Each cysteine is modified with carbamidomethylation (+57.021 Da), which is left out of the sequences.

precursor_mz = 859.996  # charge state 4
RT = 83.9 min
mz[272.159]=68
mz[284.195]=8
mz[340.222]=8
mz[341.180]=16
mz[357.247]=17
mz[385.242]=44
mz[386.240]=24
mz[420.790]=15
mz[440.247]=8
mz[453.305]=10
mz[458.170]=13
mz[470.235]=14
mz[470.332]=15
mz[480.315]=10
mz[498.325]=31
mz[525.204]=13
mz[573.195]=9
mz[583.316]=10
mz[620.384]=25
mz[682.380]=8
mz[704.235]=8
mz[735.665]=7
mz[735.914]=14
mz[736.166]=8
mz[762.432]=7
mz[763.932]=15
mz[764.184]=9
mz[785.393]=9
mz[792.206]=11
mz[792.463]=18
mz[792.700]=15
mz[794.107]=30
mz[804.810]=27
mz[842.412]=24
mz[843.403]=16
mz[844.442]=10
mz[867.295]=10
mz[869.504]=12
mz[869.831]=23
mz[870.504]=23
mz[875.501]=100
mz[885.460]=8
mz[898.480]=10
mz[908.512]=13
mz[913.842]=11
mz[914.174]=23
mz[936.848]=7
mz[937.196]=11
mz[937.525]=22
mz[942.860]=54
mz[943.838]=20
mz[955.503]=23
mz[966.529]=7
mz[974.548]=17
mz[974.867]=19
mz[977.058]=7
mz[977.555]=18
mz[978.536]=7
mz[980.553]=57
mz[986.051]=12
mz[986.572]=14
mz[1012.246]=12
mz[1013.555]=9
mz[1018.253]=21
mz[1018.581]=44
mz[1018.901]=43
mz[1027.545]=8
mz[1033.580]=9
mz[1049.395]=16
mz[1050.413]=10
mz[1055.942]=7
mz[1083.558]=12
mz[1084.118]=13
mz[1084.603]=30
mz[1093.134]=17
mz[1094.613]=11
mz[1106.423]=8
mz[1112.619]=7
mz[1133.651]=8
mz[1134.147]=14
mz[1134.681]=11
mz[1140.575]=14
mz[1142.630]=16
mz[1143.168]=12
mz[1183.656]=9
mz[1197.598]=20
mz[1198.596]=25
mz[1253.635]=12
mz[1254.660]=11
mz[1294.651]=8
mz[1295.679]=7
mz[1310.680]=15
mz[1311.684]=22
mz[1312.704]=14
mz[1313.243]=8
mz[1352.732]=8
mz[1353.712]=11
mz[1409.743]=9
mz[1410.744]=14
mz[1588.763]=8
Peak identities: 420.790 y7²⁺, 620.384 y11²⁺, 986.051 y17²⁺, 1093.134 y19²⁺, 804.810 y21³⁺, 875.501 y23³⁺, 913.842 y24³⁺, 942.860 y25³⁺, 980.553 y26³⁺, 1018.253 y27³⁺, 1055.942 y28³⁺, 792.206 y28⁴⁺, 272.159 b3, 385.242 b4, 498.325 b5, 762.432 b15²⁺, 977.058 y17-H2O²⁺, 977.555 y17-NH3²⁺, 1084.118 y19-H2O²⁺, 1084.603 y19-NH3²⁺, 1133.651 y20-H2O²⁺, 1134.147 y20-NH3²⁺, 480.315 b5-H2O, 1033.580 b19-NH3²⁺, 357.247 a4, 470.332 a5, 284.195 int(GLL), 341.180 int(PDK), 440.247 int(PDKV), 792.463 y28⁴⁺ M+1, 914.174 y24³⁺ M+1, 1018.581 y27³⁺ M+1
Ranking:
1) TGLLLLSDPDKVTIGLLFWDGRGEGLRLLLR - very likely
Mods: none
Molecular formula: C158H262N42O43
Cleavages seen: 12 of 30
From protein: Inter-alpha-trypsin inhibitor heavy chain H4 (ITIH4, Q14624)
Measured neutral mass: 3435.955 Da
Residues whose order the peaks leave open: T1-L3, P9-D10, K11-V12, T13-I14, L16-D20, G21-E24, G25-R31

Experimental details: Sample from Homo sapiens. Recorded for this sample: material: urine; method: MStern blot, Q Exactive, 75 min gradient, DDA. The proteins had been digested by trypsin. The fragments were produced by HCD.